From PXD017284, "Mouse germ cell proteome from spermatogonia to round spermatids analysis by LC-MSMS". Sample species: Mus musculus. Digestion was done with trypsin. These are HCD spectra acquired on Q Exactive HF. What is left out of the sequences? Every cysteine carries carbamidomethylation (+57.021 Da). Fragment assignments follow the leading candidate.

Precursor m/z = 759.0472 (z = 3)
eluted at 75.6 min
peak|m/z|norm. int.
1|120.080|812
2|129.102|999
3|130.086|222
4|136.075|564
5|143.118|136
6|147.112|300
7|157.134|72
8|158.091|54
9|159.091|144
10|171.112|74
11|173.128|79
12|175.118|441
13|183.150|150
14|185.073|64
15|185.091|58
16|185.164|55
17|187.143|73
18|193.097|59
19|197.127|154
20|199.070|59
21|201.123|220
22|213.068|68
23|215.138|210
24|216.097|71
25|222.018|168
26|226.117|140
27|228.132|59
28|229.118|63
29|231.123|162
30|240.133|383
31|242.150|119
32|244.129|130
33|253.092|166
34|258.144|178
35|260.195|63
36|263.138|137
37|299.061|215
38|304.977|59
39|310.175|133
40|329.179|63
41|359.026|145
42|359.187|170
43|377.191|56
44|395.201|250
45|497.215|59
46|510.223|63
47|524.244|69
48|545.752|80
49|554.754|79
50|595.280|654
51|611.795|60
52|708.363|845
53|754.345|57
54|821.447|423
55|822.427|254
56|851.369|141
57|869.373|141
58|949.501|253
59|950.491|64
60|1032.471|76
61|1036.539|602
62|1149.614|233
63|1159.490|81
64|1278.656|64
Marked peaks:
175.12,y1 +R
524.24,y4 +EGY
595.28,y5 +A
708.36,y6 +I
821.45,y7 +L
949.50,y8 +Q
1036.54,y9 +S
1149.61,y10 +I
1278.66,y11 +E
258.14,b2 +EK
395.20,b3 +H
510.22,b4 +D
754.35,b6 +ML
869.37,b7 +D
158.09,y1-NH3
240.13,b2-H2O
377.19,b3-H2O
851.37,b7-H2O
554.75,b9-H2O^2
611.80,b10-NH3^2
173.13,int. IS-CO
201.12,int. IS
216.10,int. SQ
229.12,int. LD
242.15,int. QL
244.13,int. DK
253.09,int. HD
329.18,int. ISQ
497.22,int. HDML
136.08,imm(Y)
Call: EKHDMLDKEISQLIAEGYR
Est. probability: 99%
Not ruled out: nothing close
Modified residues: none
Chemical formula: C98H159N27O33S
Mass error: -5.1 ppm
Share of listed intensity explained: 54%
Bond coverage: 14 of 18
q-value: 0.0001
From protein: DNA repair protein SWI5 homolog (Swi5, Q8K3D3)
Location: 22-40
Species: Mus musculus
Precursor neutral mass: 2274.120 Da
Residues the ladder does not order: E1-K2, M5-L6, E16-Y18